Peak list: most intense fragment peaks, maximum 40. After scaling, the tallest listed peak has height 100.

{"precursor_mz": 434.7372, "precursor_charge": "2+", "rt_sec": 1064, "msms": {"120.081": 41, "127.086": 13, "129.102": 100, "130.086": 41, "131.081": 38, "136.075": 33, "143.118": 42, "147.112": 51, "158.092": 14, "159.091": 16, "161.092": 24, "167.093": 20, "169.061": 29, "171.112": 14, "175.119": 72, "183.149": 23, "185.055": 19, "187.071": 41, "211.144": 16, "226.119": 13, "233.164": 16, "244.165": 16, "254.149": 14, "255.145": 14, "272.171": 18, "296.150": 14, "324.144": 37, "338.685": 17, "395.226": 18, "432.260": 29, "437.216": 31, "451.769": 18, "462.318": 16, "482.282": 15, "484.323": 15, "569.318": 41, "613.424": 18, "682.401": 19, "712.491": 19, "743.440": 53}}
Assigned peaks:
158.092: y1-NH3
169.061: b2-H2O
175.119: y1
187.071: b2
432.260: y3
437.216: b4
569.318: y4
682.401: y5
Candidate: ADLHEKR
Est. probability: 95%
Not ruled out: none found
Mods: none
Monoisotopic mass: 867.4563 Da
Precursor mass error: +4.1 ppm
Intensity explained: 25%
Bonds covered: 4 of 6
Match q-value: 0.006

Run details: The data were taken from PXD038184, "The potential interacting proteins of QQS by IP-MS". The biological material was derived from Arabidopsis thaliana. Cleavage enzyme: trypsin. Fragmentation by HCD; spectra measured on LTQ.